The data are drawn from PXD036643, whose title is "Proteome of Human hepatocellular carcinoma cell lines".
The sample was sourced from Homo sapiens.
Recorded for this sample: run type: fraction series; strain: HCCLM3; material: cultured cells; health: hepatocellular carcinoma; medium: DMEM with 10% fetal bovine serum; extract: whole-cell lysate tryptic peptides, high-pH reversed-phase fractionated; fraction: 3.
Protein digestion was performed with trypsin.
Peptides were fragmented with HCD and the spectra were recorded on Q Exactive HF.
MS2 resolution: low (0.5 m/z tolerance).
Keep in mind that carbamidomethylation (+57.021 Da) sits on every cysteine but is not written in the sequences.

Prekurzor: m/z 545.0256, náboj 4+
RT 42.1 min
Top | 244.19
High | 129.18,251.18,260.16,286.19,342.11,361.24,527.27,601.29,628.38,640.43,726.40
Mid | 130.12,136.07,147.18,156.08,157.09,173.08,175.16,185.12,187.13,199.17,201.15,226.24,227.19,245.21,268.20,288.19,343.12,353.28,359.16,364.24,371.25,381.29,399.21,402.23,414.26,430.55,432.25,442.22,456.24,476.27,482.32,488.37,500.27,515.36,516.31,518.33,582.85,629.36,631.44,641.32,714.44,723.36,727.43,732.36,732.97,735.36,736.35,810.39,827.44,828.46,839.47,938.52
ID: SPDRPWAKPEDPSLLEDPK
How sure: secure
Monoisotopic mass: 2176.0800 Da; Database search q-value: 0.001; Neutral mass: 2176.073 Da; Order taken from the database: S1-P2, D3-R4, P5-A7, P12-S13
Marked peaks: y1 at 147.18, a2 at 157.09, b2 at 185.12, y2-NH3 at 227.19, y2 at 244.19, y3 at 359.16, b4 at 456.24, y4 at 488.37, b9^2 at 518.33, b10^2 at 582.85, y5 at 601.29, b11^2 at 640.43, y6 at 714.44, b13^2 at 732.36, b7 at 810.39, b8 at 938.52